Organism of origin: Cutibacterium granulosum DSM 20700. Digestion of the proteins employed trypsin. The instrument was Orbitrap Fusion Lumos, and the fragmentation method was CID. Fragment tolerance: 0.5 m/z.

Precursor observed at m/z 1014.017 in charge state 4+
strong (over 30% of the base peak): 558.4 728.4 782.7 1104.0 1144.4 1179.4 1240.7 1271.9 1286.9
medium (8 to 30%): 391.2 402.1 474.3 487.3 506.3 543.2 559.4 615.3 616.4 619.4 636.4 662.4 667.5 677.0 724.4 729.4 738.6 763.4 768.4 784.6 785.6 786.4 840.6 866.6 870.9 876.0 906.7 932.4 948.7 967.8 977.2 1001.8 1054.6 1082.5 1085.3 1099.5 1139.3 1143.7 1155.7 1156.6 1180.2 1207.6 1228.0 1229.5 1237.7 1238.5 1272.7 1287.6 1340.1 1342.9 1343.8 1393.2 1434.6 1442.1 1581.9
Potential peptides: {"QLEFNLGFSHPVIVDAPEGITFAVENPTHFSVQGIDK": "high, 90%"}
Mods: none
Elemental formula: C186H278N46O56
Intensity explained: 22%
Cleavages seen: 4 of 36
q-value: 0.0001
Protein: Large ribosomal subunit protein uL6 (rplF, U1G9S0)
Location: 104-140
Organism: Cutibacterium granulosum
Stretches of unproven order: Q1-L6, G7-V14, D15-A16, P17-I20, T21-K37
Peak assignments:
y(5)-NH3 543.2
b(5)-NH3 or y(11)++ 615.3
b(6)-NH3 or y(7)-H2O 728.4
b(8)-NH3 932.4
b(20)++ 1082.5
y(31)+++ 1104.0
y(21)++ 1143.7
y(22)++ or y(33)+++ 1179.4
y(25)++ or y(12) 1342.9
b(14) 1581.9